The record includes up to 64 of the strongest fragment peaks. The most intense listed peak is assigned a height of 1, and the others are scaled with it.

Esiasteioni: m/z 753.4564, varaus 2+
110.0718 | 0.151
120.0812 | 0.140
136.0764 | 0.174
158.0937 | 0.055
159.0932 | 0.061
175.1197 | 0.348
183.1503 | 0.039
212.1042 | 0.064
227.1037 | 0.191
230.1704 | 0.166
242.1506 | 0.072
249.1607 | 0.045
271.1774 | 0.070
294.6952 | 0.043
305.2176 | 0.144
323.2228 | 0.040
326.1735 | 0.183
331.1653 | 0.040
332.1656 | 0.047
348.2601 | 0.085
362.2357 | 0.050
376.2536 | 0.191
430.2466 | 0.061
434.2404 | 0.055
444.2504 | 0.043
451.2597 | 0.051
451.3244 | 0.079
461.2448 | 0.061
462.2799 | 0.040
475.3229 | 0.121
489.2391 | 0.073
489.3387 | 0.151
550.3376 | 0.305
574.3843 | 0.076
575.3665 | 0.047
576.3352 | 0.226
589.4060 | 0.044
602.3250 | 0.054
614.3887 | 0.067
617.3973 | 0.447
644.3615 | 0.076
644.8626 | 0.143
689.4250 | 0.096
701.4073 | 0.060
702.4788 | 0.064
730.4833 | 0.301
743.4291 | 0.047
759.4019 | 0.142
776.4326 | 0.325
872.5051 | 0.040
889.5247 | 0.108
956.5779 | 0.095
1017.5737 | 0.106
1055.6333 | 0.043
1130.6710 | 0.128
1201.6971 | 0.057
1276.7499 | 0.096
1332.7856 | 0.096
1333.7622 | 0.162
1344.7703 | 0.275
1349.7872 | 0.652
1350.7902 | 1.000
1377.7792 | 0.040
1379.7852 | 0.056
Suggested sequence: [+304.2071]-ALQIPEVYLR (99%)
Chemical formula: C64[13C]7H117N15[15N]2O18
Monoisotopic mass: 1504.8938 Da
Intensity explained: 42%
Cleavages seen: 6 of 9
From protein: GTPase-activating protein and VPS9 domain-containing protein 1 (Gapvd1, Q6PAR5)
Residues: 1341-1350
Species: Mus musculus
Precursor neutral mass: 1504.898 Da
Stretches of unproven order: P5-E6, V7-L9
Ions assigned:
136.0764,Y immonium
158.0937,y1-NH3
175.1197,y1
271.1774,y2-NH3
305.2176,intact tag
326.1735,internal PEV
348.2601,a1
376.2536,b1
434.2404,y3-NH3
489.2391,internal PEVY
489.3387,b2
550.3376,y4
589.4060,a3
602.3250,internal PEVYL
617.3973,b3
730.4833,b4
759.4019,y6-NH3
776.4326,y6
889.5247,y7
956.5779,b6
1017.5737,y8
1130.6710,y9
1201.6971,b8-NH3

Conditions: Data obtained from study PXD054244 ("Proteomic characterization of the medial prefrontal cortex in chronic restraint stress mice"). The sample was sourced from Mus musculus. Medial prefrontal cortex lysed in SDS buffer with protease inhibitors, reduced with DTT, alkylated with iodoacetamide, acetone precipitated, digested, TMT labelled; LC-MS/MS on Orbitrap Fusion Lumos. Conditions of this sample: material: medial prefrontal cortex. Cleaved with trypsin. The instrument in this experiment was Orbitrap Fusion Lumos.